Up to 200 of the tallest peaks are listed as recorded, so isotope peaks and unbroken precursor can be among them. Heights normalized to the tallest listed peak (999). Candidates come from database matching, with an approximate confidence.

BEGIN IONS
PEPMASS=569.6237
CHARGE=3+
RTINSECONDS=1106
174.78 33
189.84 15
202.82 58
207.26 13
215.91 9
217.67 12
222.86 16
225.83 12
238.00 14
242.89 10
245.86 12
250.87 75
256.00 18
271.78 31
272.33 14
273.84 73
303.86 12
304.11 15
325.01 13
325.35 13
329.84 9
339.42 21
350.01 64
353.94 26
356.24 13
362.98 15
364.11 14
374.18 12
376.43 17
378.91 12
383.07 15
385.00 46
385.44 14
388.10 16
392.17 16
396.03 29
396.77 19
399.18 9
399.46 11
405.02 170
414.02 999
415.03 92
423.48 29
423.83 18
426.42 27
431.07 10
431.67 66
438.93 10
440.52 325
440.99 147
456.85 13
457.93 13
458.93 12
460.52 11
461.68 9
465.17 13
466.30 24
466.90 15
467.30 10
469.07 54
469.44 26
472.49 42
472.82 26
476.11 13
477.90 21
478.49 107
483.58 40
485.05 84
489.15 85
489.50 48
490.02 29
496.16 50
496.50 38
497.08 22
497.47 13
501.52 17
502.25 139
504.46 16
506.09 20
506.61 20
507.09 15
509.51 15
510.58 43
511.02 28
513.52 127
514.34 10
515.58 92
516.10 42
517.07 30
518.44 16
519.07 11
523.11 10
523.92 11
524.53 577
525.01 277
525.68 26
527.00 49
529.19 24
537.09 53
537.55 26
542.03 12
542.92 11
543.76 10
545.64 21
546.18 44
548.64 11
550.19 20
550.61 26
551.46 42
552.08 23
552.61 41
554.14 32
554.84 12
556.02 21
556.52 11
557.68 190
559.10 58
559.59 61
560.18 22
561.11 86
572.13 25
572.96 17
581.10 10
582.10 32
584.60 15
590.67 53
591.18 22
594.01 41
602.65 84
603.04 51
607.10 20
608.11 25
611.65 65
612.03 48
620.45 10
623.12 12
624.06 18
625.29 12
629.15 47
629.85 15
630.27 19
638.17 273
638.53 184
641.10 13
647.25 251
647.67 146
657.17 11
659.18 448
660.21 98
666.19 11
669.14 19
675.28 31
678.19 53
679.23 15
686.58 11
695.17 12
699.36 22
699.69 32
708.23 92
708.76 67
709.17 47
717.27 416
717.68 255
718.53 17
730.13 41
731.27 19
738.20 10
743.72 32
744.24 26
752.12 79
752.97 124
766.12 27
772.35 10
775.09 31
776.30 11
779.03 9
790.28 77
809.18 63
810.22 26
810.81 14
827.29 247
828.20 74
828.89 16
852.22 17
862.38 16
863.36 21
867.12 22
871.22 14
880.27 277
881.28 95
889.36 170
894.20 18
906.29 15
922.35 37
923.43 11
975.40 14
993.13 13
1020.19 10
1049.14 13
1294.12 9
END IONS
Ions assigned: y4 414.02; b10^2 524.53; y7 659.18; y14^2 717.27; b8^2 440.52; b8 880.27; b13-H2O^2 638.17; b13^2 647.25; y9 827.29; y9-H2O^2 405.02; y15^3 502.25; y15^2 752.97; y10^2 or y14^3 478.49; y7 13C 660.21; b8 13C 881.28; y4 13C 415.03; b10-H2O^2 515.58; y14-H2O^2 708.23; b9^2 489.15; y5 485.05; b12-H2O^2 602.65; b7 752.12; y9 13C 828.20; b3 273.84; b2 202.82; b5 527.00; y8 730.13; y6 572.13; y8 13C 731.27
Best hit: SDAPRPQQPASSAPAAR - firm, 99%
PTMs: none; Precursor error: -0.2 ppm; Share of listed intensity explained: 51%; Backbone bonds with an ion: 10 of 16; Precursor neutral mass: 1705.849 Da; Order not shown by the fragments: S1-D2, P4-R5, P6-Q7, P14-R17

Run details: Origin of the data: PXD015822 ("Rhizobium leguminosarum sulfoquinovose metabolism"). The sample is from Rhizobium cf. leguminosarum. Sample details: material: whole cell lysate; treatment: sulfoquinovose. The protein sample was treated with trypsin for digestion. Measured on LTQ Orbitrap Elite (CID). Low-resolution MS/MS; allow 0.5 m/z on fragment masses.